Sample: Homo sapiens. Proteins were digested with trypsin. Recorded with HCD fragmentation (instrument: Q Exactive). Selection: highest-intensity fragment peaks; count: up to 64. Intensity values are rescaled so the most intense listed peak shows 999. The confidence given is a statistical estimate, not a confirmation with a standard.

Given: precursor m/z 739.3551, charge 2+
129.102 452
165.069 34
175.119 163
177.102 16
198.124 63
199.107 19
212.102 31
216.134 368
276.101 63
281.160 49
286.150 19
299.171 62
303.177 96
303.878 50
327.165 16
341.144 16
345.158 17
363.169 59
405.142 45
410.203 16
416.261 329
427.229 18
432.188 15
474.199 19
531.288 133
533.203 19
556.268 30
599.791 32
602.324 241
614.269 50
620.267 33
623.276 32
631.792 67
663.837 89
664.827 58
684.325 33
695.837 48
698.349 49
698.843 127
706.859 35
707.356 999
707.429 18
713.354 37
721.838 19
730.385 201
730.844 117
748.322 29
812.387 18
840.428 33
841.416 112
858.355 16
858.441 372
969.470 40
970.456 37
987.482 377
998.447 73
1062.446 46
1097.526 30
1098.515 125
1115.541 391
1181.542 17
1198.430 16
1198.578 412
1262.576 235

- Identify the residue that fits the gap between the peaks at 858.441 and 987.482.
  Observed difference: 129.041. Matching residue: glutamate (E). Residue mass: 129.043.

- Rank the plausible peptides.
  SKM[Oxidation]QEQQADLQR
Conf.: 0.99

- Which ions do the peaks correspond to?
  175.119	y1
198.124	b2-H2O
199.107	b2-NH3
216.134	b2
276.101	int. M[Oxidation]Q
286.150	y2-NH3
299.171	b3-CH4SO
303.177	y2
345.158	b3-H2O
363.169	b3
405.142	int. M[Oxidation]QE
416.261	y3
427.229	b4-CH4SO
474.199	b4-NH3
531.288	y4
533.203	int. M[Oxidation]QEQ
556.268	b5-CH4SO
599.791	y10-CH4SO++
602.324	y5
620.267	b5
623.276	y10-NH3++
631.792	y10++
663.837	y11-CH4SO++
684.325	b6-CH4SO
695.837	y11++
707.356	precursor-CH4SO++
713.354	y6-NH3
730.385	y6
730.844	precursor-NH3++
748.322	b6
812.387	b7-CH4SO
840.428	y7-H2O
841.416	y7-NH3
858.441	y7
969.470	y8-H2O
970.456	y8-NH3
987.482	y8
998.447	b9-CH4SO
1062.446	b9
1097.526	y9-H2O
1098.515	y9-NH3
1115.541	y9
1198.578	y10-CH4SO
1262.576	y10

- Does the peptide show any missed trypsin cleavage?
  Number missed: 1, directly after K2.

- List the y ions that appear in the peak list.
  y1, y2, y3, y4, y5, y6, y7, y8, y9, y10 and y11.